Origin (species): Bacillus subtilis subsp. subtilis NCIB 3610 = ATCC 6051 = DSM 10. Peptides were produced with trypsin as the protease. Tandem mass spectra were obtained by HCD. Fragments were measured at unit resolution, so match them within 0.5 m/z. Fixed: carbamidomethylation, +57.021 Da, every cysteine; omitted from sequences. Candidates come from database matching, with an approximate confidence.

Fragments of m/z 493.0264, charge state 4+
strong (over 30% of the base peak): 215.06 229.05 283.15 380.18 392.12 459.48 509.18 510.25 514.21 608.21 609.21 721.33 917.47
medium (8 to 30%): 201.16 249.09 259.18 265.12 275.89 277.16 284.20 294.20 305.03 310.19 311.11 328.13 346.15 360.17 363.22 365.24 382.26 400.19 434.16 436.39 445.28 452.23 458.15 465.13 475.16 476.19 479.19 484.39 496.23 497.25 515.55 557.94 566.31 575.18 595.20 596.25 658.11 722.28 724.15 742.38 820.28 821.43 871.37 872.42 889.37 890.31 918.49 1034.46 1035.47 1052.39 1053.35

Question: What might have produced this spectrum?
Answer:
1. KGTLNVEFYPVLVGSAFK, 0.99

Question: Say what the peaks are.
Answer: 294.20: y2, 365.24: y3, 452.23: y4, 509.18: y5, 608.21: y6, 721.33: y7, 820.28: y8, 917.47: y9, 459.48: y9++, 400.19: b4, 514.21: b5, 742.38: b7, 889.37: b8, 445.28: b8++, 1052.39: b9, 575.18: b10++, 434.16: y4-H2O, 496.23: b5-H2O, 871.37: b8-H2O, 872.42: b8-NH3, 1034.46: b9-H2O, 566.31: b10-H2O++, 259.18: a3, 510.25: y5 isotope, 609.21: y6 isotope, 722.28: y7 isotope, 890.31: b8 isotope, 918.49: y9 isotope, 1053.35: b9 isotope

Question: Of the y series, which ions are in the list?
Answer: y2, y3, y4, y5, y6, y7, y8 and y9.

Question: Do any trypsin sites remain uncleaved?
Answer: 1 left uncut: after K1.